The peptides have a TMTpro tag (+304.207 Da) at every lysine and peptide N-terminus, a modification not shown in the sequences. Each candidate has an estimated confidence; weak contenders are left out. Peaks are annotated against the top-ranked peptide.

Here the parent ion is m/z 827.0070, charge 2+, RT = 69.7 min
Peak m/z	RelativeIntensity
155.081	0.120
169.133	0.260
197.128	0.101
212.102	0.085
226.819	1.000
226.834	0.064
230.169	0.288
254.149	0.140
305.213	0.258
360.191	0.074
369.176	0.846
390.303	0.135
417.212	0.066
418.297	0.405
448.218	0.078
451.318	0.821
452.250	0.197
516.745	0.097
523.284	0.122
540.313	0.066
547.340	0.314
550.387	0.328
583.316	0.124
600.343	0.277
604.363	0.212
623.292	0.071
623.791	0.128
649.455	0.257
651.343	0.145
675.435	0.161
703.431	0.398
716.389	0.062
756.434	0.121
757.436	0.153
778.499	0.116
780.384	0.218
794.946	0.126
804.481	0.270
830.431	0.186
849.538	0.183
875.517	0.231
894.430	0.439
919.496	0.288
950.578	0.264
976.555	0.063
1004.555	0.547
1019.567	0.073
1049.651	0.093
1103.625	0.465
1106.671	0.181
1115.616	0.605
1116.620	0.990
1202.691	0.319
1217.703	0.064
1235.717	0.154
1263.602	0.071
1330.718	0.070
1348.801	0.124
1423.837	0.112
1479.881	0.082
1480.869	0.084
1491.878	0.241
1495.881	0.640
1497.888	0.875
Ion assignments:
* 451.318 = y1
* 550.387 = y2
* 649.455 = y3
* 778.499 = y4
* 849.538 = y5
* 950.578 = y6
* 1049.651 = y7
* 1106.671 = y8
* 1235.717 = y9
* 418.297 = b1
* 547.340 = b2
* 604.363 = b3
* 703.431 = b4
* 804.481 = b5
* 875.517 = b6
* 1004.555 = b7
* 1103.625 = b8
* 1202.691 = b9
* 1217.703 = y9-18
* 390.303 = a1
* 675.435 = a4
* 976.555 = a7
* 305.213 = cleaved tag
Suggested sequence: LEGVTAEVVK
Conf.: 99%
Chemical formula: C62[13C]14H131N13[15N]4O22; Mass error: -0.7 ppm; Matched intensity: 39%; Backbone bonds with an ion: 9 of 9; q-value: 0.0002; Residues whose order the peaks leave open: none
Probably mixed in: M[+15.9949]AQENPGVDVPVYGVPINTR [z=3] - b2 523.284, y5 600.343, b3 651.343, y7 756.434, b4 780.384, b5 894.430, y8 919.496, y10 1115.616

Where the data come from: Proteolysis was carried out with trypsin. The experiment used Orbitrap Fusion Lumos as its mass spectrometer.